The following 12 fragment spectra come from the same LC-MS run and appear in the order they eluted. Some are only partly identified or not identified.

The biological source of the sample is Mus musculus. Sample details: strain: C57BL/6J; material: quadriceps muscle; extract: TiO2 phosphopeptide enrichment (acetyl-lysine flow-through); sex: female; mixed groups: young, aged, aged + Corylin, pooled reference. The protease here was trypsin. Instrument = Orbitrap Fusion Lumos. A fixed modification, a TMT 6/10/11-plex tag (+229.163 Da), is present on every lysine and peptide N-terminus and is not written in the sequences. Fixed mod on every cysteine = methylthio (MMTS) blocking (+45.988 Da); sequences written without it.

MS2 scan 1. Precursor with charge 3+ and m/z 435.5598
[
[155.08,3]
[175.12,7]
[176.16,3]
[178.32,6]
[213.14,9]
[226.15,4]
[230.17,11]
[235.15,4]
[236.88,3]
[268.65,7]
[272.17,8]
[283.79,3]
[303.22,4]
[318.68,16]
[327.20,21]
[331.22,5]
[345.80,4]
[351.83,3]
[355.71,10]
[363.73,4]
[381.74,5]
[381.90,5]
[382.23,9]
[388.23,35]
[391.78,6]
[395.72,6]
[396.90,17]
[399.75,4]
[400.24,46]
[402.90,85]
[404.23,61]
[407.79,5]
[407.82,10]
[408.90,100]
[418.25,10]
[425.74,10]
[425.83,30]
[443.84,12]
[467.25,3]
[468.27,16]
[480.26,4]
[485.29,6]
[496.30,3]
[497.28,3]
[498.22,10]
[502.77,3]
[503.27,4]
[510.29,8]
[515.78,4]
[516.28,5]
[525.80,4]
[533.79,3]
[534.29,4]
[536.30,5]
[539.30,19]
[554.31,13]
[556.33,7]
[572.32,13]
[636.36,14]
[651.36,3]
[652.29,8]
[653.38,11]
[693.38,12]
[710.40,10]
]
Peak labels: 175.12 y1; 272.17 y2; 485.29 y4; 556.33 y5; 653.38 y6; 327.20 y6^2; 710.40 y7; 355.71 y7^2; 404.23 y8^2; 331.22 b1; 498.22 b2; 652.29 b4; 468.27 y4-NH3; 539.30 y5-NH3; 636.36 y6-NH3; 318.68 y6-NH3^2; 693.38 y7-NH3; 395.72 y8-NH3^2; 400.24 b2-H3PO4; 554.31 b4-H3PO4; 303.22 a1; 402.90 p-H3PO4^3; 155.08 int(PG); 230.17 intact tag
Call: TS[Phospho]PGPAGRPR, 98%
Monoisotopic mass: 1303.6601 Da
Protein: NOC2 like nucleolar associated transcriptional repressor (Noc2l, J3QK52)
Position in protein: 59-68

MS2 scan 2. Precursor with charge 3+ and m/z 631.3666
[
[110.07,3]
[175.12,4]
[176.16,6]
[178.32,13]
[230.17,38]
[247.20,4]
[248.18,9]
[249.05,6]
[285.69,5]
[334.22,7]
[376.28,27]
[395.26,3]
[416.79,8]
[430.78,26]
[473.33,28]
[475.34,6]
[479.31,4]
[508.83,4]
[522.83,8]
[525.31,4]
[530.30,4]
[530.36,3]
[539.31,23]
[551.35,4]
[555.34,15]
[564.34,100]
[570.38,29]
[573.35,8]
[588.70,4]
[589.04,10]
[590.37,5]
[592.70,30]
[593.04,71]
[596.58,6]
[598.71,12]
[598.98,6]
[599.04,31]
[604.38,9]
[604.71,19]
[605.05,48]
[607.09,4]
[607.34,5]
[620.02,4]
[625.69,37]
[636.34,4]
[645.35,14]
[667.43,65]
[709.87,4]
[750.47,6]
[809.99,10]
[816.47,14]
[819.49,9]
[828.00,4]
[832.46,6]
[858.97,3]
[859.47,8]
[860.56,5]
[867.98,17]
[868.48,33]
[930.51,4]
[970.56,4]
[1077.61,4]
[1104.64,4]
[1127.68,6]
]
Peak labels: 376.28 y1; 473.33 y2; 570.38 y3; 285.69 y3^2; 667.43 y4; 334.22 y4^2; 395.26 b3^2; 860.56 b4; 430.78 b4^2; 479.31 b5^2; 522.83 b6^2; 750.47 y5-H3PO4; 1127.68 b7-H3PO4; 564.34 b7-H3PO4^2; 598.71 p-H3PO4^3; 625.69 p-NH3^3; 230.17 intact tag
Call: TTKAPST[Phospho]PPPK, 95%
Monoisotopic mass: 1891.0789 Da
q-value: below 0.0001
Protein: Splicing factor, arginine/serine-rich 19 (Scaf1, Q5U4C3)
Position in protein: 917-927

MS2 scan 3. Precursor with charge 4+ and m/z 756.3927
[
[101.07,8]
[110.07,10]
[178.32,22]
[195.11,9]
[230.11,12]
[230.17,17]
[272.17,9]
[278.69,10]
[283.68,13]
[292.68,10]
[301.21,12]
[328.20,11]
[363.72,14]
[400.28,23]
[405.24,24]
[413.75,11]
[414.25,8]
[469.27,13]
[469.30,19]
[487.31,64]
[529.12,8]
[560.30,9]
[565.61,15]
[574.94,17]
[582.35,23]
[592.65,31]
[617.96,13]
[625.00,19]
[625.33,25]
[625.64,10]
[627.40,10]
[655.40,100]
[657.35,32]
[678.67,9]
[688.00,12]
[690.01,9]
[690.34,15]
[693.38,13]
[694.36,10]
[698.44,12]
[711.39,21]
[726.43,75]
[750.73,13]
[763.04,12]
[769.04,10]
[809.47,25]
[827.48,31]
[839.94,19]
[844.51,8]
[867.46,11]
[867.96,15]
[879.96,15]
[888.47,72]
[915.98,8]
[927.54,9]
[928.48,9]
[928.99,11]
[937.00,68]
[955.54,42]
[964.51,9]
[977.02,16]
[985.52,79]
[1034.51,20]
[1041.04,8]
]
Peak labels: 272.17 y2; 582.35 y5; 711.39 y6; 1034.51 y18^2; 690.01 y18^3; 301.21 b1; 400.28 b2; 487.31 b3; 655.40 b5; 726.43 b6; 827.48 b7; 955.54 b8; 693.38 y6-H2O; 694.36 y6-NH3; 839.94 y15-H3PO4^2; 888.47 y16-H3PO4^2; 937.00 y17-H3PO4^2; 985.52 y18-H3PO4^2; 469.30 b3-H2O; 809.47 b7-H2O; 627.40 a5; 698.44 a6; 927.54 a8; 195.11 int(PP); 230.11 int(TQ); 101.07 Imm-Q; 230.17 intact tag; 690.34 y18^3 M+1
Call: AVSPAATQPPPPS[Phospho]GAGKSGDEPGRPR, 55%; or AVSPAATQPPPPSGAGKS[Phospho]GDEPGRPR, 45%
The doubt is over which residue is modified.
Protein: Striated muscle-specific serine/threonine-protein kinase (Speg, Q62407)
Position in protein: 552-577

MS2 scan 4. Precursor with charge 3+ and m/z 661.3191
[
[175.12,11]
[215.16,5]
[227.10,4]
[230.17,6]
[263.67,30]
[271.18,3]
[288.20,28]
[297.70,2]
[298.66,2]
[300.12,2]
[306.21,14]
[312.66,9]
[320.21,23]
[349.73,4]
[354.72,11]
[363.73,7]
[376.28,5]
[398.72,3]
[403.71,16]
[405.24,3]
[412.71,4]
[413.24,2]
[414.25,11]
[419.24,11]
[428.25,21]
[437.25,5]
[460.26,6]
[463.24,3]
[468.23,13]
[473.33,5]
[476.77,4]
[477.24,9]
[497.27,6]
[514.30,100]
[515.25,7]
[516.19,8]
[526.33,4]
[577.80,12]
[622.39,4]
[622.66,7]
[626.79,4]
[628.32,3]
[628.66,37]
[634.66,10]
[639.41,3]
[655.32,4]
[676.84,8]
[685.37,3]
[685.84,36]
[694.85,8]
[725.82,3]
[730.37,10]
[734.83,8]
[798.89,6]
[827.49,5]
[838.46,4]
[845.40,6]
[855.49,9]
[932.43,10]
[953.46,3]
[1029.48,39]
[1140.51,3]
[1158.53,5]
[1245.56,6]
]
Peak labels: 175.12 y1; 288.20 y2; 514.30 y4; 730.37 y6; 845.40 y7; 932.43 y8; 1029.48 y9; 515.25 y9^2; 1158.53 y10; 1245.56 y11; 312.66 b3^2; 412.71 b5^2; 953.46 b6; 477.24 b6^2; 626.79 b9^2; 734.83 b11^2; 271.18 y2-NH3; 497.27 y4-NH3; 1140.51 y10-H2O; 526.33 b3-H3PO4; 263.67 b3-H3PO4^2; 639.41 b4-H3PO4; 320.21 b4-H3PO4^2; 363.73 b5-H3PO4^2; 403.71 b5-H2O^2; 855.49 b6-H3PO4; 428.25 b6-H3PO4^2; 468.23 b6-H2O^2; 476.77 b7-H3PO4^2; 577.80 b9-H3PO4^2; 628.32 b10-H3PO4^2; 685.84 b11-H3PO4^2; 725.82 b11-H2O^2; 798.89 b13-H3PO4^2; 628.66 p-H3PO4^3; 655.32 p-H2O^3; 227.10 int(EP); 300.12 int(PSD); 516.19 int(PSDTD); 230.17 intact tag
Call: RAS[Phospho]ISEPSDTDPELR, 99%
Monoisotopic mass: 1980.9357 Da
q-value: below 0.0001
Protein: Serine/threonine-protein kinase 11-interacting protein (Stk11ip, Q3TAA7)
Position in protein: 386-400

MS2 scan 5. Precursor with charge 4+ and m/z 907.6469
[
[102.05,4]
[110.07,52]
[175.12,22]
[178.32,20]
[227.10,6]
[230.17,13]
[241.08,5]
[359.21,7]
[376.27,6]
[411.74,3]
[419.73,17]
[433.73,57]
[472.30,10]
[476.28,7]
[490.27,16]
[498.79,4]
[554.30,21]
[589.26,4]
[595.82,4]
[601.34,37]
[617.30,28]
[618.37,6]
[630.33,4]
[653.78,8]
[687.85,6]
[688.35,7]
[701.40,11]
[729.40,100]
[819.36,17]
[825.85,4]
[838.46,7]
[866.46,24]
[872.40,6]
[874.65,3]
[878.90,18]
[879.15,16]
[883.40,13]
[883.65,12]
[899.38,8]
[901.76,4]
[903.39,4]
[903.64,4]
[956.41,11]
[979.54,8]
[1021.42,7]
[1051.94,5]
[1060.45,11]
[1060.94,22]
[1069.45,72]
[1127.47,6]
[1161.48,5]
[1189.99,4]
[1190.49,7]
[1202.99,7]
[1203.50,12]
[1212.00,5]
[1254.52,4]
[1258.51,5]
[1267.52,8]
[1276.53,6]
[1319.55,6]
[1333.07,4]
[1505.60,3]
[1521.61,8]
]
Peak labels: 175.12 y1; 617.30 y5; 819.36 y7; 1021.42 y9; 589.26 y10^2; 653.78 y11^2; 825.85 y14^2; 899.38 y15^2; 956.41 y16^2; 1069.45 y18^2; 359.21 b1; 472.30 b2; 601.34 b3; 729.40 b4; 866.46 b5; 433.73 b5^2; 979.54 b6; 490.27 b6^2; 554.30 b7^2; 1505.60 y13-NH3; 1060.45 y18-H2O^2; 1060.94 y18-NH3^2; 1161.48 y20-H3PO4^2; 1212.00 y21-H3PO4^2; 595.82 b8-H2O^2; 701.40 a4; 838.46 a5; 903.39 p-NH3^4; 227.10 int(PE); 102.05 Imm-E; 110.07 Imm-H; 230.17 intact tag; 903.64 p-NH3^4 M+1
Call: ELEQHIQTS[Phospho]DPENFQSEERSDSDVNNDR, 55%; or ELEQHIQT[Phospho]SDPENFQSEERSDSDVNNDR, 40%
The doubt is over which residue is modified.
Protein: Ubiquitin carboxyl-terminal hydrolase 47 (Usp47, Q8BY87)
Position in protein: 926-953

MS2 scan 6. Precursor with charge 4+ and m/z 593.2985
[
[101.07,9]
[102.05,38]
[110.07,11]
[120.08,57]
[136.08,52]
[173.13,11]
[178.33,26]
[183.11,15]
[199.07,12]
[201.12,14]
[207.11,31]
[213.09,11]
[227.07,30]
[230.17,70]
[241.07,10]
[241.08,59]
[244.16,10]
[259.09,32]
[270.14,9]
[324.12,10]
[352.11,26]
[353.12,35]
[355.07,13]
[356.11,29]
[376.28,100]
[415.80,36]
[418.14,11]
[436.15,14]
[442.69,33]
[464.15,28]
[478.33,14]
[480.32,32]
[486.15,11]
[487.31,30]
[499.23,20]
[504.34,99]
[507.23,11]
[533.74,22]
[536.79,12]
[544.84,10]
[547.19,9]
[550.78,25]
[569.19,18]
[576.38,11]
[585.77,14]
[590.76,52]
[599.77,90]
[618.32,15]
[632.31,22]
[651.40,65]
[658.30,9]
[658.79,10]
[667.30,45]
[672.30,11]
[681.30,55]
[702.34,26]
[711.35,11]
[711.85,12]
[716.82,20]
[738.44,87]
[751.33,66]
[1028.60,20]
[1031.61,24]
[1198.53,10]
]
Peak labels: 376.28 y1; 504.34 y2; 651.40 y3; 738.44 y4; 442.69 b5^2; 499.23 b6^2; 1198.53 b8; 599.77 b8^2; 681.30 b9^2; 716.82 b10^2; 487.31 y2-NH3; 244.16 y2-NH3^2; 751.33 b4-H2O; 533.74 b7-H2O^2; 550.78 b8-H3PO4^2; 590.76 b8-H2O^2; 632.31 b9-H3PO4^2; 672.30 b9-H2O^2; 711.35 b11-H3PO4^2; 173.13 int(LS-CO); 183.11 int(LS-H2O); 201.12 int(LS); 101.07 Imm-Q; 102.05 Imm-E; 120.08 Imm-F; 136.08 Imm-Y; 230.17 intact tag; 711.85 b11-H3PO4^2 M+1
Call: RS[Phospho]SEDLSNYASISFQK, 50%; or RSS[Phospho]EDLSNYASISFQK, 45%
The doubt is over which residue is modified.
Protein: Insulin receptor substrate 1 (Irs1, P35569)
Position in protein: 1212-1227

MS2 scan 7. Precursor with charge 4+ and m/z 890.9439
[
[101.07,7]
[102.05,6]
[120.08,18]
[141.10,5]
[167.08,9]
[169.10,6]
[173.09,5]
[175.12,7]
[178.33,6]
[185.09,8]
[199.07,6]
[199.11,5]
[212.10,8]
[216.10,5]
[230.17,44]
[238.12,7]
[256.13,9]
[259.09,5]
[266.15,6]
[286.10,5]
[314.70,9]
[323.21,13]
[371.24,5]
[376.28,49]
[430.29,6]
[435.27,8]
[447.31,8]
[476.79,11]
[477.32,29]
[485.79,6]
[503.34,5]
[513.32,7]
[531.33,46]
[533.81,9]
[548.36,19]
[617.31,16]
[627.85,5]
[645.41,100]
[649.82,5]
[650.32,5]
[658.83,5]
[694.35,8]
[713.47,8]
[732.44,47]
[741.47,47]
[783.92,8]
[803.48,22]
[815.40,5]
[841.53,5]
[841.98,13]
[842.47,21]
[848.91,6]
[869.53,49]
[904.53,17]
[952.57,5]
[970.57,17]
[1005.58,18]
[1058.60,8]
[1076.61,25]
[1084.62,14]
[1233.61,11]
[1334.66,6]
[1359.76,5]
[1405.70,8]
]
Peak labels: 376.28 y1; 477.32 y2; 548.36 y3; 645.41 y4; 323.21 y4^2; 732.44 y5; 803.48 y6; 904.53 y7; 1005.58 y8; 1076.61 y9; 1359.76 y12; 430.29 b2; 531.33 b3; 741.47 b5; 869.53 b6; 970.57 b7; 1084.62 b8; 1233.61 b9; 1334.66 b10; 1405.70 b11; 314.70 y4-NH3^2; 1058.60 y9-H2O; 513.32 b3-H2O; 952.57 b7-H2O; 503.34 a3; 713.47 a5; 841.53 a6; 141.10 int(PA-CO); 167.08 int(PS-H2O); 169.10 int(PA); 173.09 int(TA); 185.09 int(PS); 199.11 int(TP); 216.10 int(TN); 238.12 int(ASP-H2O); 256.13 int(ASP); 101.07 Imm-Q; 102.05 Imm-E; 230.17 intact tag
Call: LSTPLQTNCTASESVVQS[Phospho]PSVATTASPATK, 60%; or LSTPLQTNCTASES[Phospho]VVQSPSVATTASPATK, 15%; or LSTPLQTNCTAS[Phospho]ESVVQSPSVATTASPATK, 15%
The doubt is over which residue is modified.
Protein: Aminoacyl tRNA synthase complex-interacting multifunctional protein 1 (Aimp1, P31230)
Position in protein: 82-111

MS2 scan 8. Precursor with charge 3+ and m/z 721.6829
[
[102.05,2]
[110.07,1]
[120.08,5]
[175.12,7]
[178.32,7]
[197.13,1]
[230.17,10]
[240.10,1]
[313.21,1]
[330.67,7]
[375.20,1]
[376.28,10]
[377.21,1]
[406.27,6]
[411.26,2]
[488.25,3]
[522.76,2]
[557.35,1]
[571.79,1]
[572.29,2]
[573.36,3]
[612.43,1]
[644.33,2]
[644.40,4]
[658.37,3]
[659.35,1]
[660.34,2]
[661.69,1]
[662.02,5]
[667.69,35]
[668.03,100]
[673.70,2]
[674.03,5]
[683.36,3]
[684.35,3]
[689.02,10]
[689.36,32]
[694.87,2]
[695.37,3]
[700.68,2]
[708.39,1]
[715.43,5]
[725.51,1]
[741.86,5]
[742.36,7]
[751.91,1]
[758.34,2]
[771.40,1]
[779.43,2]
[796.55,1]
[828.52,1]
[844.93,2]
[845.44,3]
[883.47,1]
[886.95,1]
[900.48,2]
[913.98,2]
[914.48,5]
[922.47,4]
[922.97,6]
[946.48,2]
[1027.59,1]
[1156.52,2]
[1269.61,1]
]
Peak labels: 175.12 y1; 375.20 y3; 660.34 y5; 330.67 y5^2; 488.25 y8^2; 377.21 b1; 708.39 b4; 779.43 b5; 758.34 y6-NH3; 522.76 y9-H3PO4^2; 771.40 y14-H3PO4^2; 844.93 y15-H3PO4^2; 573.36 b3-CH4SO; 644.40 b4-CH4SO; 715.43 b5-CH4SO; 828.52 b6-CH4SO; 689.02 p-H3PO4^3; 102.05 Imm-E; 120.08 Imm-F; 230.17 intact tag; 845.44 y15-H3PO4^2 M+1
Call: M[Oxidation]FLAALES[Phospho]SLDREAER, 80%; or M[Oxidation]FLAALESS[Phospho]LDREAER, 10%
The doubt is over which residue is modified.
Protein: Tripartite motif-containing protein 72 (Trim72, Q1XH17)
Position in protein: 181-196

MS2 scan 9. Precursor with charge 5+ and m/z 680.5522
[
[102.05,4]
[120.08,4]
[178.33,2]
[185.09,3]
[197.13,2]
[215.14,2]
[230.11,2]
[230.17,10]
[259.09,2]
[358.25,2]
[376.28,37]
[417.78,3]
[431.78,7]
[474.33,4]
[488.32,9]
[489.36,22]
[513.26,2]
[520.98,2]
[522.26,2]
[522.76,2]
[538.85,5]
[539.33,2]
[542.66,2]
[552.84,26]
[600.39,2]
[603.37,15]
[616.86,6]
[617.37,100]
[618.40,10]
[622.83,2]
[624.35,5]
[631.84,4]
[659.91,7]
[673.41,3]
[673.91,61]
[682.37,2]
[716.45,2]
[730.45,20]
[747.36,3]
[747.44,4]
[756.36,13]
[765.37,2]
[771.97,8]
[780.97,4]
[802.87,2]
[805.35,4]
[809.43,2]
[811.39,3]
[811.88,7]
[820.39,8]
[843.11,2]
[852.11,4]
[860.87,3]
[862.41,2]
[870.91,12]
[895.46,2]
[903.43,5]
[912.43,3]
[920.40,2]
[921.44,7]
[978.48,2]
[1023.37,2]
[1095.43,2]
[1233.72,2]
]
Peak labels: 376.28 y1; 489.36 y2; 618.40 y3; 747.44 y4; 805.35 y10^2; 358.25 b2^2; 431.78 b3^2; 488.32 b4^2; 552.84 b5^2; 1233.72 b6; 617.37 b6^2; 673.91 b7^2; 730.45 b8^2; 780.97 b9^2; 600.39 y3-H2O; 624.35 y8-H3PO4^2; 756.36 y10-H3PO4^2; 820.39 y11-H3PO4^2; 860.87 y11-NH3^2; 870.91 y12-H3PO4^2; 921.44 y13-H3PO4^2; 771.97 b9-H2O^2; 197.13 int(LT-H2O); 215.14 int(LT); 230.11 int(TQ); 259.09 int(EE); 102.05 Imm-E; 120.08 Imm-F; 230.17 intact tag
Call: KQFLEELLTTQCDRFS[Phospho]QEEIK, 99%
Monoisotopic mass: 3397.7272 Da
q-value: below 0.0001

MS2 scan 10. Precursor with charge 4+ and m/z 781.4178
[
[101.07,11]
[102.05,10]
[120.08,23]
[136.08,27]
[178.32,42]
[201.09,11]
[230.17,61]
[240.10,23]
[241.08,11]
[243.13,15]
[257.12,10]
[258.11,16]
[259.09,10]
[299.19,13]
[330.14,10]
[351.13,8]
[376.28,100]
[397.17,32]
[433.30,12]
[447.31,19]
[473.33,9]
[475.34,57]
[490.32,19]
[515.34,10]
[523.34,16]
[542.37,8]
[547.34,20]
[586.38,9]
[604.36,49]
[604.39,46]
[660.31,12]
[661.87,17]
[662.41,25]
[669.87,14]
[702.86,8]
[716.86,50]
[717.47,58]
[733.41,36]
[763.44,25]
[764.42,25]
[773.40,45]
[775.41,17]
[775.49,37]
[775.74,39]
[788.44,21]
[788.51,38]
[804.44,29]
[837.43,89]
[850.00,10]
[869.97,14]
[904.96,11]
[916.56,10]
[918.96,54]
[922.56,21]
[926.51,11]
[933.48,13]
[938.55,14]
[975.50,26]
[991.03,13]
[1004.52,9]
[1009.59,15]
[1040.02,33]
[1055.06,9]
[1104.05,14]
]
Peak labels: 376.28 y1; 475.34 y2; 604.39 y3; 717.47 y4; 788.51 y5; 916.56 y6; 397.17 b1; 660.31 b10^2; 716.86 b11^2; 773.40 b12^2; 837.43 b13^2; 918.96 b14^2; 975.50 b15^2; 1040.02 b16^2; 1104.05 b17^2; 586.38 y3-H2O; 788.44 b13-H3PO4^2; 869.97 b14-H3PO4^2; 926.51 b15-H3PO4^2; 991.03 b16-H3PO4^2; 1055.06 b17-H3PO4^2; 240.10 int(EQ-H2O); 243.13 int(LE); 257.12 int(QQ); 258.11 int(EQ); 101.07 Imm-Q; 102.05 Imm-E; 136.08 Imm-Y; 230.17 intact tag
Call: S[Phospho]PTGPLDRDALLQYLEQQALEVK, 98%
Monoisotopic mass: 3121.6466 Da
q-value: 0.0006
Protein: Tropomodulin-4 (Tmod4, Q9JLH8)
Position in protein: 58-80

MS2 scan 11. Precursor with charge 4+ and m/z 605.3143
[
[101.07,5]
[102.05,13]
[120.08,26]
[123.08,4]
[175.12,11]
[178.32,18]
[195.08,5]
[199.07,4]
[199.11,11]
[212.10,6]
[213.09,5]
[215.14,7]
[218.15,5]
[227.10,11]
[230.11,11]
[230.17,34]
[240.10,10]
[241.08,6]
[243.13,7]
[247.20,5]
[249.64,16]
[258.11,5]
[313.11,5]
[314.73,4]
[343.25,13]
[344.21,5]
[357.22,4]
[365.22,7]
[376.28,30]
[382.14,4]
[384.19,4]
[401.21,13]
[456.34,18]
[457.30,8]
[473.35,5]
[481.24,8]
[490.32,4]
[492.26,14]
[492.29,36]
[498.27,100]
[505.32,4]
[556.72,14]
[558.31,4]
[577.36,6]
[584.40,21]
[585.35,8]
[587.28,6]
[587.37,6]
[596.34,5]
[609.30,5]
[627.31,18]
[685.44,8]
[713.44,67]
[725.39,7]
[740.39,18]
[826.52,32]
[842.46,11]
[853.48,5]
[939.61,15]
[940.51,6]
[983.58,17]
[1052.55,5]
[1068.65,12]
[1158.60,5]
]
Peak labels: 175.12 y1; 401.21 y3; 498.27 y4; 249.64 y4^2; 627.31 y5; 740.39 y6; 853.48 y7; 940.51 y8; 343.25 b1; 456.34 b2; 584.40 b3; 713.44 b4; 826.52 b5; 939.61 b6; 1068.65 b7; 384.19 y3-NH3; 481.24 y4-NH3; 609.30 y5-H2O; 685.44 a4; 199.11 int(EP-CO); 215.14 int(EI-CO); 227.10 int(EP); 230.11 int(QE-CO); 240.10 int(QE-H2O); 243.13 int(EI); 258.11 int(QE); 101.07 Imm-Q; 102.05 Imm-E; 230.17 intact tag
Call: LLQEILENS[Phospho]ESLLEPPER, 90%; or LLQEILENSES[Phospho]LLEPPER, 10%
The doubt is over which residue is modified.
Monoisotopic mass: 2417.2294 Da
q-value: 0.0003
Protein: Junctophilin-2 (Jph2, Q9ET78)
Position in protein: 432-449

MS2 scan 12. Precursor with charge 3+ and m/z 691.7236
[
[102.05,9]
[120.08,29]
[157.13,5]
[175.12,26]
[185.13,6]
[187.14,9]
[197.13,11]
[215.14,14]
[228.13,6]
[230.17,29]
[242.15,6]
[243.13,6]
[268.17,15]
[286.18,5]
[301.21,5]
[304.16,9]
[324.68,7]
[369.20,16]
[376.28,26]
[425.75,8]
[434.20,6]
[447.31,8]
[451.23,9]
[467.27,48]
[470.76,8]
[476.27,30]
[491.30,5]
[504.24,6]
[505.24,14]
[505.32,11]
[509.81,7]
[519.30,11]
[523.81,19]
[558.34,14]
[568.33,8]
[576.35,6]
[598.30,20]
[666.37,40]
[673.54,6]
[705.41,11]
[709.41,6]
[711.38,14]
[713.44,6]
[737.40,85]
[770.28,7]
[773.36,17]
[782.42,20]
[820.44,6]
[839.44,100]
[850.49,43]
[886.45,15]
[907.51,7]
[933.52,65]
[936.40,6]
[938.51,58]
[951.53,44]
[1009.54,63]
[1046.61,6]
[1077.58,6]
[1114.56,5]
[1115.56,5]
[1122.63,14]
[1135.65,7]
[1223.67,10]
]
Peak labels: 175.12 y1; 304.16 y2; 451.23 y3; 598.30 y4; 711.38 y5; 782.42 y6; 839.44 y7; 938.51 y8; 1009.54 y9; 1122.63 y10; 1223.67 y11; 519.30 b3; 666.37 b4; 737.40 b5; 850.49 b6; 951.53 b7; 1135.65 b9; 434.20 y3-NH3; 933.52 b7-H2O; 1046.61 b8-H2O; 491.30 a3; 709.41 a5; 157.13 int(AL-CO); 185.13 int(AL); 187.14 int(LT-CO); 197.13 int(LT-H2O); 215.14 int(LT); 228.13 int(AVG); 242.15 int(GAL); 268.17 int(ALT-H2O); 286.18 int(ALT); 102.05 Imm-E; 120.08 Imm-F; 230.17 intact tag
Call: TSTFALTIAVGALFFER, 99%
Monoisotopic mass: 2072.1509 Da
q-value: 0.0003
Protein: Cytochrome b-c1 complex subunit 9 (Uqcr10, Q8R1I1)
Position in protein: 18-34